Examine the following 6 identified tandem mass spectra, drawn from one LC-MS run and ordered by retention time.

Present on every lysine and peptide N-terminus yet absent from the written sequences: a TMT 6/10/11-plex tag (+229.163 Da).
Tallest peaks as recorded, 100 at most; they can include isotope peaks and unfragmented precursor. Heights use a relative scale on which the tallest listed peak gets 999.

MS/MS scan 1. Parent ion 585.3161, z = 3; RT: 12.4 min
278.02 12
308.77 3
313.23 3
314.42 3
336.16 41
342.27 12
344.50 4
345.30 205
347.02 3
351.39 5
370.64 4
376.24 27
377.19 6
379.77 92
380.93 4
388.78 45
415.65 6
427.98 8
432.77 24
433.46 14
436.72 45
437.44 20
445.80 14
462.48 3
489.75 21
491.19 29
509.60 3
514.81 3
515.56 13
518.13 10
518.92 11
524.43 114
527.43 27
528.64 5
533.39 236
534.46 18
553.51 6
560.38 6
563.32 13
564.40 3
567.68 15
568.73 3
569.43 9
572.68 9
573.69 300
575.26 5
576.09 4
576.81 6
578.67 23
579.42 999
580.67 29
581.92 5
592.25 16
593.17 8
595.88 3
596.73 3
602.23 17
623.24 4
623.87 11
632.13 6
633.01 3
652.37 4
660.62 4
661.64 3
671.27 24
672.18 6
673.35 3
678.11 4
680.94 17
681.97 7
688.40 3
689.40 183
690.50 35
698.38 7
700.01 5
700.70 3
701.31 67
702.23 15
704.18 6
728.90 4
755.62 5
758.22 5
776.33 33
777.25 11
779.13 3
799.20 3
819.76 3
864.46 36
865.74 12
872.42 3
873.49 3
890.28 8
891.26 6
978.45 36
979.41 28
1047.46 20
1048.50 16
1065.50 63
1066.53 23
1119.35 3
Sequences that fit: {"SSPTVYNSPTDK": "99%"}
Monoisotopic mass: 1752.9300 Da
Explained peaks:
* 345.30 = y4++
* 379.77 = y5-H2O++
* 388.78 = y5++
* 432.77 = b6++
* 436.72 = y6-H2O++
* 489.75 = b7++
* 491.19 = y2
* 524.43 = b8-H2O++
* 527.43 = y7++
* 533.39 = b8++
* 579.42 = p-H2O+++
* 671.27 = y4-H2O
* 672.18 = y4-H2O isotope
* 689.40 = y4
* 690.50 = y4 isotope
* 701.31 = b5
* 702.23 = b5 isotope
* 776.33 = y5
* 777.25 = y5 isotope
* 864.46 = b6
* 978.45 = b7
* 979.41 = b7 isotope
* 1047.46 = b8-H2O
* 1048.50 = b8-H2O isotope
* 1065.50 = b8
* 1066.53 = b8 isotope

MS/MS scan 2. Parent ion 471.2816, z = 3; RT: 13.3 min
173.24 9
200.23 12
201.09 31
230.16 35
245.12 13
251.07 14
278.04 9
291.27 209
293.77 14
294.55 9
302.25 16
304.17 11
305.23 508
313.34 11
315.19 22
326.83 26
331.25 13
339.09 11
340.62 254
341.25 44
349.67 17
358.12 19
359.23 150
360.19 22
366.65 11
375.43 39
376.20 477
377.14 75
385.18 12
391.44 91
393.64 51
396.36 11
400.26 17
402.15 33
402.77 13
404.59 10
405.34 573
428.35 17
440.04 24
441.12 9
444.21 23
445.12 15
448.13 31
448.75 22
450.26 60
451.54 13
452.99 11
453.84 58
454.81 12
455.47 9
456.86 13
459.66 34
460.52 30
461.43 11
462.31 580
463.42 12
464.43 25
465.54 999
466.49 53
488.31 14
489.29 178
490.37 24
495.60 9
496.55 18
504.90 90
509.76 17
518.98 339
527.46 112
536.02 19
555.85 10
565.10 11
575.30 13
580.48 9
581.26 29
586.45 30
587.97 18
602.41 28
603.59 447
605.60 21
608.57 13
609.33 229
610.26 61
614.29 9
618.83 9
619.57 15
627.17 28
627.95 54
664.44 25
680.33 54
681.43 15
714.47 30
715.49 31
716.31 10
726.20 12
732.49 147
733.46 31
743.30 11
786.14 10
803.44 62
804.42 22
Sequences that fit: {"ELHAENLK": "99%"}
Monoisotopic mass: 1410.8237 Da
Explained peaks:
* 305.23 = b3++
* 340.62 = b4++
* 359.23 = b1
* 360.19 = b1 isotope
* 376.20 = y1
* 377.14 = y1 isotope
* 405.34 = b5++
* 462.31 = b6++
* 465.54 = p-H2O+++
* 489.29 = y2
* 490.37 = y2 isotope
* 518.98 = b7++
* 527.46 = y7++
* 609.33 = b3
* 610.26 = b3 isotope
* 680.33 = b4
* 681.43 = b4 isotope
* 732.49 = y4
* 733.46 = y4 isotope
* 803.44 = y5
* 804.42 = y5 isotope

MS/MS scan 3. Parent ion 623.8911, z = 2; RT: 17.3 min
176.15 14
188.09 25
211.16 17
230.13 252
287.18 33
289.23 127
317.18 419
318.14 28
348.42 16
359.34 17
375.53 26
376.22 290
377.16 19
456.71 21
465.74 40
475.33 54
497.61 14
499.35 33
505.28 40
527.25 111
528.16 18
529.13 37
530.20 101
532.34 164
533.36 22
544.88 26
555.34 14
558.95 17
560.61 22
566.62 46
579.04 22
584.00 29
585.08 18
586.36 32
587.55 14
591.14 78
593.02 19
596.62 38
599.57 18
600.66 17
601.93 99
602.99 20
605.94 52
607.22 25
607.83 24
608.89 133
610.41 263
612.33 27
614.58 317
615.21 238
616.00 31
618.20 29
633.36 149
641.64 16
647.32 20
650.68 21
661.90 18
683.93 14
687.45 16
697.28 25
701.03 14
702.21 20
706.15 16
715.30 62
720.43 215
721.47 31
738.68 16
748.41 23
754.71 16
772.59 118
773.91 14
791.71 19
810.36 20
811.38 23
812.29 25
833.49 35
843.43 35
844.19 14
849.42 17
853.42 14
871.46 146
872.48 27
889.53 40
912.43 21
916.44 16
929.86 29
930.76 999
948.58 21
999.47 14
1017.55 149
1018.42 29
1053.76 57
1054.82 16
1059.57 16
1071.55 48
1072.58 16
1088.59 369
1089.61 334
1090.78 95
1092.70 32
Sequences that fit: {"SPLSTGVK": "99%"}
Monoisotopic mass: 1245.7698 Da
Explained peaks:
* 289.23 = a1
* 317.18 = b1
* 376.22 = y1
* 377.16 = y1 isotope
* 465.74 = y7++
* 475.33 = y2
* 499.35 = a3
* 527.25 = b3
* 528.16 = b3 isotope
* 532.34 = y3
* 533.36 = y3 isotope
* 586.36 = a4
* 614.58 = p-H2O++
* 633.36 = y4
* 715.30 = b5
* 720.43 = y5
* 721.47 = y5 isotope
* 772.59 = b6
* 833.49 = y6
* 871.46 = b7
* 872.48 = b7 isotope
* 930.76 = y7

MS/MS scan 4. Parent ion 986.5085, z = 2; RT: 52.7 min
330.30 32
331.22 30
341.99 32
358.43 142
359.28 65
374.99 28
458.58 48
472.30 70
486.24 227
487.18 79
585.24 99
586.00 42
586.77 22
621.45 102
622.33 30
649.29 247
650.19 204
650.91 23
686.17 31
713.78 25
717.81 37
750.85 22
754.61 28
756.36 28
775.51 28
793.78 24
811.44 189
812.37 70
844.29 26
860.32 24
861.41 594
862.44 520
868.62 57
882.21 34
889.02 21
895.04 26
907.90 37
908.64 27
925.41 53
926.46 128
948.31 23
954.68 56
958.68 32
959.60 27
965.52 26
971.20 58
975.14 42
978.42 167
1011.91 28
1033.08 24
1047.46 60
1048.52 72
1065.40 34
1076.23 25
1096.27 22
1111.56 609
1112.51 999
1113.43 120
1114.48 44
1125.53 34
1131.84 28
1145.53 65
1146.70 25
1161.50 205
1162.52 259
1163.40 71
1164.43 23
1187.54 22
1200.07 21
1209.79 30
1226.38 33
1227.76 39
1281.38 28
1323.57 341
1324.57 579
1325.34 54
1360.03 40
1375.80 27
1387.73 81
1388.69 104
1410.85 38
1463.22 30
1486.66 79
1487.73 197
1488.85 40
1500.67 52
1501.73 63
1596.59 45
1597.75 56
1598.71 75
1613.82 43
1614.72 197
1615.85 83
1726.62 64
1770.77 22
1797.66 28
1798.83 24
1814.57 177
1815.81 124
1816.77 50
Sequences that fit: {"QQYPDWNPEILPSR": "99%"}
Monoisotopic mass: 1971.0053 Da
Explained peaks:
* 330.30 = a1
* 472.30 = y4
* 486.24 = b2
* 487.18 = b2 isotope
* 585.24 = y5
* 621.45 = a3
* 649.29 = b3
* 811.44 = y7
* 812.37 = y7 isotope
* 844.29 = b5-NH3
* 861.41 = b5
* 925.41 = y8
* 978.42 = p-NH3++
* 1047.46 = b6
* 1111.56 = y9
* 1161.50 = b7
* 1323.57 = y11
* 1387.73 = b9
* 1486.66 = y12
* 1500.67 = b10
* 1597.75 = y13-NH3
* 1613.82 = b11
* 1614.72 = y13
* 1615.85 = y13 isotope

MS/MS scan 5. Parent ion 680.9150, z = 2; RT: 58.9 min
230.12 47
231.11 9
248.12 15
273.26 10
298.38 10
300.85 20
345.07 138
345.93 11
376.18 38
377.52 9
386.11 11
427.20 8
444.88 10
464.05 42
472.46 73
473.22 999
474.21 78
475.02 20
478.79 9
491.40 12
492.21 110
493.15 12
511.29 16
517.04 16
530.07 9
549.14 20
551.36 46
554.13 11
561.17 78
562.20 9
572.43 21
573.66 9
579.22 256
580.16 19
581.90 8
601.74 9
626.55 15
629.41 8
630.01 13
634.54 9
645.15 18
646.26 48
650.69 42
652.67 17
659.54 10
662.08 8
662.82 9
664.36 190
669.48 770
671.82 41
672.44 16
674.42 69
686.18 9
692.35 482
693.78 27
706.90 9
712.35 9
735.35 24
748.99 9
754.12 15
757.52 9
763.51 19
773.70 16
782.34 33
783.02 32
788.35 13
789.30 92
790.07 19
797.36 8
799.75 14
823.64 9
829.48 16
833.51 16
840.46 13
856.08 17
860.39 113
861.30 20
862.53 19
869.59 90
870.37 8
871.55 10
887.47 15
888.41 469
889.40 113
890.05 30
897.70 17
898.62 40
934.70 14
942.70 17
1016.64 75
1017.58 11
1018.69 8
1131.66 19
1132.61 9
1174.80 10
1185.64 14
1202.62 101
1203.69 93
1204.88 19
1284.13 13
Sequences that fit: {"DFSLPVPK": "99%"}
Monoisotopic mass: 1359.8168 Da
Explained peaks:
* 345.07 = b1
* 376.18 = y1
* 464.05 = a2
* 473.22 = y2
* 492.21 = b2
* 493.15 = b2 isotope
* 551.36 = a3
* 561.17 = b3-H2O
* 562.20 = b3-H2O isotope
* 572.43 = y3
* 579.22 = b3
* 580.16 = b3 isotope
* 664.36 = a4
* 669.48 = y4
* 671.82 = p-H2O++
* 674.42 = b4-H2O
* 692.35 = b4
* 782.34 = y5
* 789.30 = b5
* 860.39 = a6
* 869.59 = y6
* 888.41 = b6
* 889.40 = b6 isotope
* 1016.64 = y7
* 1017.58 = y7 isotope

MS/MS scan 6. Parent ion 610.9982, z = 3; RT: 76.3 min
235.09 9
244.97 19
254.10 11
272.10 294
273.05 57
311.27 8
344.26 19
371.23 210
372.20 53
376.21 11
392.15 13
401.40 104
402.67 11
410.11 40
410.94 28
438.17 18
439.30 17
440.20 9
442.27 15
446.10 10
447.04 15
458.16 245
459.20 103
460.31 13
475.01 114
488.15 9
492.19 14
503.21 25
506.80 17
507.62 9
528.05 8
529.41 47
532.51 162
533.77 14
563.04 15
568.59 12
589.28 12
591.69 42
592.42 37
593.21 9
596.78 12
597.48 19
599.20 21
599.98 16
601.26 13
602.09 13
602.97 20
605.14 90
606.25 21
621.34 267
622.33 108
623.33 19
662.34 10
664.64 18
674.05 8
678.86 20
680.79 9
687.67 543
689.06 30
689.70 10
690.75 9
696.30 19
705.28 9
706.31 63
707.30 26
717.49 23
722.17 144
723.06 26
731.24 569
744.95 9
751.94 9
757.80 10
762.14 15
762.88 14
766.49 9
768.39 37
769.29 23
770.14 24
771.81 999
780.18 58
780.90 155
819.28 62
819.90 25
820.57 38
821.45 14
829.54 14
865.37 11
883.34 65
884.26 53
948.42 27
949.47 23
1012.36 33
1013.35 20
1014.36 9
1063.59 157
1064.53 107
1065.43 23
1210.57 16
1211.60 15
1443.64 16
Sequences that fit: {"YVITIEDFYSVPR": "99%"}
Monoisotopic mass: 1829.9766 Da
Explained peaks:
* 272.10 = y2
* 371.23 = y3
* 372.20 = y3 isotope
* 458.16 = y4
* 459.20 = y4 isotope
* 475.01 = b6++
* 532.51 = b7++
* 621.34 = y5
* 622.33 = y5 isotope
* 687.67 = b9++
* 706.31 = b4
* 707.30 = b4 isotope
* 731.24 = b10++
* 768.39 = y6
* 769.29 = y6 isotope
* 771.81 = b11-H2O++
* 780.90 = b11++
* 819.28 = b5
* 819.90 = b12-H2O++
* 883.34 = y7
* 948.42 = b6
* 1012.36 = y8
* 1013.35 = y8 isotope
* 1063.59 = b7
* 1064.53 = b7 isotope

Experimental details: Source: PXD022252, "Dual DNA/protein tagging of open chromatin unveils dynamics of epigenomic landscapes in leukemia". The sample was taken from Homo sapiens. The study introduces iDAPT, a combined transposase/peroxidase method that tags DNA and proteins at accessible chromatin, and uses iDAPT-MS to identify proteins bound to open chromatin. It was applied to human leukemia cell lines, including granulocytic differentiation of acute promyelocytic leukemia cells. Conditions are multiplexed by TMT labelling within each run. Biotin-labelled nuclear lysates enriched on streptavidin beads, on-bead LysC/trypsin digestion, TMT labelling, pooling, basic reversed-phase fractionation into 24 fractions; nanoLC on Accucore C18, Orbitrap Fusion with SPS-MS3 TMT quantification. Recorded for this sample: material: nuclear lysate; extract: streptavidin enrichment of biotin-tagged chromatin proteins. Cleaved with trypsin. Which instrument and fragmentation? LTQ Orbitrap and CID. Fragments were measured at unit resolution, so match them within 0.5 m/z.